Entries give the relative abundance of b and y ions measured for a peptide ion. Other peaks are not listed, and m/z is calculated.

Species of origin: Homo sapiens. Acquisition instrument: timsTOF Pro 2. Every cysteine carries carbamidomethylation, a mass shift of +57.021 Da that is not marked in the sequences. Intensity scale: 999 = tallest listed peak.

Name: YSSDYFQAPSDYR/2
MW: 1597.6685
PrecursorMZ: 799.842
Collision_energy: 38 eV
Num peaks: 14
338.182 525 y2
453.162 353 b4
616.225 170 b5
637.294 320 y5
708.331 999 y6
763.293 288 b6
836.390 525 y7
891.352 152 b7
962.389 237 b8
983.458 324 y8
1146.474 136 b10
1146.521 206 y9
1261.501 159 b11
1348.580 156 y11

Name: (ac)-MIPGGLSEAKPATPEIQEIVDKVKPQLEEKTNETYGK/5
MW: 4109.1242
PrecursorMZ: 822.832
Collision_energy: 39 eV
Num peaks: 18
287.142 950 b2
470.740 689 y8++
535.262 732 y9++
611.322 760 b6
698.354 661 b7
711.331 471 y6
768.881 943 y13++
832.928 936 y14++
882.462 859 y15++
940.473 605 y8
946.510 422 y16++
1004.023 520 y17++
1053.557 999 y18++
1069.516 654 y9
1110.099 570 y19++
1174.621 647 y20++
1198.559 450 y10
1238.650 999 y21++

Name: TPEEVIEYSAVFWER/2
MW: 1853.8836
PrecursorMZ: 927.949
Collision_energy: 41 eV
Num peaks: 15
457.193 859 b4
490.241 651 y3
556.261 999 b5
637.309 500 y4
669.345 610 b6
736.378 651 y5
798.388 52 b7
807.415 523 y6
894.447 372 y7
961.451 825 b8
1057.510 825 y8
1186.553 349 y9
1218.589 441 b11
1299.637 465 y10
1398.705 290 y11

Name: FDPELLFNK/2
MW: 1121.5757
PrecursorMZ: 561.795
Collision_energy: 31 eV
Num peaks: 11
261.156 200 y2
263.103 158 b2
408.224 121 y3
489.198 142 b4
521.308 334 y4
602.282 98 b5
634.392 405 y5
715.366 161 b6
763.435 344 y6
860.488 999 y7
975.515 251 y8

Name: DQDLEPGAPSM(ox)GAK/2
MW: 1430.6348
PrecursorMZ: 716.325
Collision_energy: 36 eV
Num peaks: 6
698.299 906 b6
826.358 999 b8
923.411 886 b9
1188.557 196 y12
1214.499 917 b12
1285.536 731 b13